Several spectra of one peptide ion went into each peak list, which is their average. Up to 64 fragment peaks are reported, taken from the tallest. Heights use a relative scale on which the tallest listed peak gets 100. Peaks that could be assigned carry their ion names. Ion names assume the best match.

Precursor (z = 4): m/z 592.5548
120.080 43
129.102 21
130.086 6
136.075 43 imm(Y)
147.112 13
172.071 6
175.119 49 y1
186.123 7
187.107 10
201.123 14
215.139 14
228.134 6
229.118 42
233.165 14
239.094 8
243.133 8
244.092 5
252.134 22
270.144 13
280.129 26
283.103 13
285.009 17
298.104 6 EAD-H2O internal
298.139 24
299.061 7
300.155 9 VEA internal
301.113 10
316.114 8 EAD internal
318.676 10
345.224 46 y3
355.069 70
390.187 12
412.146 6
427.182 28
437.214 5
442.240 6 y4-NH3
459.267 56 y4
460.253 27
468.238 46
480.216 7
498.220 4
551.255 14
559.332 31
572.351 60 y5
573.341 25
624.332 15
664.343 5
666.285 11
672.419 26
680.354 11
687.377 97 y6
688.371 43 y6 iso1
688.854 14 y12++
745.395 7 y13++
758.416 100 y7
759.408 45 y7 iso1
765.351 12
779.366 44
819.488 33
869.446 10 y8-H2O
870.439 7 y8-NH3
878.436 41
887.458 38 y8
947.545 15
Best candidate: KYETELNLRM(ox)SVEADINGLR (strong)
Formula: C100H167N29O35S | Bond coverage: 9 of 19 | Protein match: Keratin, type I cytoskeletal 14 (KRT14, P02533) | Location: 203-222 | Taxon: Homo sapiens | Order taken from the database: K1-N7, R9-V12, G18-L19

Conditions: Sample: Homo sapiens. Ions fragmented via HCD.